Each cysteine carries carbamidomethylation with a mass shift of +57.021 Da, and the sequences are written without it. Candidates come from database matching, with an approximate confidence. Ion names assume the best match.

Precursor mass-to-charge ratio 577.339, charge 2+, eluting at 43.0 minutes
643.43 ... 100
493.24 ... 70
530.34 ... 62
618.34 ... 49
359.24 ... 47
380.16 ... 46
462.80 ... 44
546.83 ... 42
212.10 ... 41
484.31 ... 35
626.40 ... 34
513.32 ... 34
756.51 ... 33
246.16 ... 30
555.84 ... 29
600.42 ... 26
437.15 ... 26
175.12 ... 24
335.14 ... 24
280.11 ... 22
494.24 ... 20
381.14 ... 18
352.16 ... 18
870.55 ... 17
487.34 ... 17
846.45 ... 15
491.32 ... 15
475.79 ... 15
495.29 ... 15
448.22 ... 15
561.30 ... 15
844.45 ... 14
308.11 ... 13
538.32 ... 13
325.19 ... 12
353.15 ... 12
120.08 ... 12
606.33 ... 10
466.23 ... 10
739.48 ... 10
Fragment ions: 643.43 y5, 493.24 b5-H2O, 530.34 y4, 359.24 y3, 380.16 b4-H2O, 212.10 internal-PN, 484.31 y8++, 626.40 y5-NH3, 513.32 y4-NH3, 756.51 y6, 246.16 y2, 175.12 y1, 381.14 b4-NH3, 870.55 y7, 475.79 y8-NH3++, 325.19 internal-PNL, 606.33 b6-H2O, 739.48 y6-NH3
Candidate: EGPNLLK[Carbamyl]LAR (0.90)
Modifications: carbamylation on K7
Chemical formula: C50H88N16O15
Matched intensity: 58%
Cleavages seen: 8 of 9
Precursor neutral mass: 1152.663 Da
Order taken from the database: E1-G2

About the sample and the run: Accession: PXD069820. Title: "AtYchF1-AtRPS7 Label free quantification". The sample derives from Arabidopsis thaliana. Total protein from 11-day-old whole seedlings, chloroform-methanol precipitation, urea lysis, DTT/iodoacetamide, overnight tryptic digestion, C18 desalting; label-free LC-MS/MS on an Orbitrap Fusion Lumos. Recorded for this sample: material: whole seedlings; time: 11 days old. The protease used was trypsin. Mass spectrometer Orbitrap Fusion Lumos, fragmentation HCD.